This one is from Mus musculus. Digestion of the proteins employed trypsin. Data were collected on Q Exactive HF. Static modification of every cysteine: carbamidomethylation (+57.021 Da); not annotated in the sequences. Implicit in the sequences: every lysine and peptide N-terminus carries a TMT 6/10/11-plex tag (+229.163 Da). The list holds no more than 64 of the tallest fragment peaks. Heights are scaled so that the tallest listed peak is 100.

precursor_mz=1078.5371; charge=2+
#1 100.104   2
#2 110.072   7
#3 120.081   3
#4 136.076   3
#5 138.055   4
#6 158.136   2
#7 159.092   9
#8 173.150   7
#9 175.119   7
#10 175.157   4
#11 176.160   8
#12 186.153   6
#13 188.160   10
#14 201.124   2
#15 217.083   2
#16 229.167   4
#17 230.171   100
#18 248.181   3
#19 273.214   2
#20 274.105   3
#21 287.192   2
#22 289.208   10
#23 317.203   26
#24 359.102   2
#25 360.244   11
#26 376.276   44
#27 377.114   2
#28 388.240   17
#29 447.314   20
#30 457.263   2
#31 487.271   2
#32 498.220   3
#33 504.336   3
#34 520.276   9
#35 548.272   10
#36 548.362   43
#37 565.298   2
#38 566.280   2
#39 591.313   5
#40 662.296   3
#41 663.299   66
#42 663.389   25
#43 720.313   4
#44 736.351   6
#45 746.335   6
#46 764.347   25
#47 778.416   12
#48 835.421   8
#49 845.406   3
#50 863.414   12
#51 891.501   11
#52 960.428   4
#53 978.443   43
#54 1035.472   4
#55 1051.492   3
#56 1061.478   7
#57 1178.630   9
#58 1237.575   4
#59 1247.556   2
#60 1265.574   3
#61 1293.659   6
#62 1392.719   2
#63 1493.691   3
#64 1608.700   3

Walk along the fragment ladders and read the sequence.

The precursor, m/z 1078.5371 with charge state 2+, has neutral mass 2155.060 Da.

Starting from water plus a proton (19.018), the y series reads from the C-terminus:
y1 376.276: +357.258 = K(+229.16)
y2 447.314: +71.038 = A
y3 548.362: +101.048 = T
y4 663.389: +115.027 = D
y5 778.416: +115.027 = D
y6 891.501: +113.085 = L/I
y8 1178.630: +287.129 = a gap (could be M + R, or T + W, in either order)
y9 1293.659: +115.029 = D
y10 1392.719: +99.060 = V
The whole peptide (MH+) lies 763.35 above the last y ion, matching unidentified residues

b series, N-terminal end first, starting from the mass of a proton (1.007):
b1 317.203: +316.196 = S with the terminal +229.16
b2 388.240: +71.037 = A
b3 548.272: +160.032 = C(+57.02)
b4 663.299: +115.027 = D
b5 764.347: +101.048 = T
b6 863.414: +99.067 = V
b7 978.443: +115.029 = D
b9 1265.574: +287.131 = a gap (could be M + R, or T + W, in either order)
b11 1493.691: +228.117 = a gap (could be D + L/I, or E + V, in either order)
b12 1608.700: +115.009 = D
Step from the final b ion to the whole peptide (MH+ - H2O): 529.36 = unidentified residues

Putting the steps together: SACDTVD<gap 287.131>LDDTAK. This is not a full sequence. Read L as L or I.

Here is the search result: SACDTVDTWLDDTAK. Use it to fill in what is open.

Gap 287.131 -> TW (287.127)
Whole peptide: calculated 2155.051 Da, measured 2155.060.

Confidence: 99%
Peaks accounted for: 159.09 (immonium W) | 201.12 (internal TV) | 217.08 (internal DT) | 230.17 (tag ion) | 289.21 (a1) | 317.20 (b1) | 359.10 (internal CDT-H2O) | 360.24 (a2) | 376.28 (y1) | 377.11 (internal CDT) | 388.24 (b2) | 447.31 (y2) | 520.28 (a3) | 548.27 (b3) | 548.36 (y3) | 663.30 (b4) | 663.39 (y4) | 736.35 (a5) | 746.34 (b5-H2O) | 764.35 (b5) | 778.42 (y5) | 835.42 (a6) | 845.41 (b6-H2O) | 863.41 (b6) | 891.50 (y6) | 960.43 (b7-H2O) | 978.44 (b7) | 1061.48 (b8-H2O) | 1178.63 (y8) | 1237.58 (a9) | 1247.56 (b9-H2O) | 1265.57 (b9) | 1293.66 (y9) | 1392.72 (y10) | 1493.69 (b11) | 1608.70 (b12)